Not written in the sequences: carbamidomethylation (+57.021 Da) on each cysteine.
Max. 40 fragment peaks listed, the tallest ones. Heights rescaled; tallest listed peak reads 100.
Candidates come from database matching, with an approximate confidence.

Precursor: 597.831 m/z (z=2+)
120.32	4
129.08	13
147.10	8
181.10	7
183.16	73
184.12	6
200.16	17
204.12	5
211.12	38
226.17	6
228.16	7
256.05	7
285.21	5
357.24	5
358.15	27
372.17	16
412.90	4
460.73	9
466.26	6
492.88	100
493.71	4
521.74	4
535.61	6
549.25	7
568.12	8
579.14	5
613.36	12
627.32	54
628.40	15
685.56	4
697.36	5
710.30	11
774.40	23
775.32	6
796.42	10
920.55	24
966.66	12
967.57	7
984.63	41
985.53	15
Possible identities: unassigned
Precursor neutral mass: 1193.647 Da

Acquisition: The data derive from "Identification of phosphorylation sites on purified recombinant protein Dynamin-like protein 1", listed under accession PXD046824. Sample origin: Homo sapiens. SDS-PAGE gel bands reduced (TCEP), alkylated (iodoacetamide), in-gel trypsin digested; nanoAcquity UPLC on CSH C18, 60 min gradient; Orbitrap Fusion top-speed DDA, Orbitrap MS1 at 240,000, HCD with ion trap MS/MS. Recorded for this sample: material: purified recombinant Drp1 protein; extract: in-gel trypsin digest. Tandem mass spectra were obtained on Orbitrap Fusion. Fragment m/z values are accurate only to about 0.5.